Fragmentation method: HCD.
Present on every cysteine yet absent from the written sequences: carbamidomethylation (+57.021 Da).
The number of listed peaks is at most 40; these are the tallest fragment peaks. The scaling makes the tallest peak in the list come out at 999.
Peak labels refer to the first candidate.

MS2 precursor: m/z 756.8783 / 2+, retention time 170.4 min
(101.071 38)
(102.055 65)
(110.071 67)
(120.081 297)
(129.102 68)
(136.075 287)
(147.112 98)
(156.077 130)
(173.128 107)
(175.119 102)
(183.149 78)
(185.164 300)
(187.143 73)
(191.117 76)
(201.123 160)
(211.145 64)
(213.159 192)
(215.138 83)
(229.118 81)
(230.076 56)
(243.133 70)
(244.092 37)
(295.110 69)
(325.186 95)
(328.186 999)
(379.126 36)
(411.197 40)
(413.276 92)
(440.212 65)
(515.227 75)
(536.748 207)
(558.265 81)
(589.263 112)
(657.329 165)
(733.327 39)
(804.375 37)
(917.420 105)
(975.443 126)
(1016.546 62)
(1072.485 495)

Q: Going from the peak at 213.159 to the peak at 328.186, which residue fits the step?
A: gap=115.027; residue=aspartate (D); residue mass=115.027

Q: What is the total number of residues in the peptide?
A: 15 residues in total.

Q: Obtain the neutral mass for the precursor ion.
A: First m/z − 1.00728, then × 2: 1511.742 Da.

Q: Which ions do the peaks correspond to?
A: 156.08 -> y1 | 515.23 -> y4 | 733.33 -> y6 | 804.38 -> y7 | 975.44 -> y10 | 1072.49 -> y11 | 536.75 -> y11++ | 213.16 -> b2 | 328.19 -> b3 | 185.16 -> a2 | 183.15 -> int(LP-CO) | 201.12 -> int(ID-CO) | 211.15 -> int(LP) | 229.12 -> int(ID) | 325.19 -> int(LPGG) | 411.20 -> int(PGGGAA) | 102.06 -> imm(E) | 110.07 -> imm(H) | 120.08 -> imm(F)

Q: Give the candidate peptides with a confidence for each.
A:
1) VIDLPGGGAAFVMEH (secure)

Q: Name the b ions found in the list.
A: b2 and b3.

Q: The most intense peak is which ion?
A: The peak at m/z 328.186 is b3: the first 3 residues (VID), charge 1+.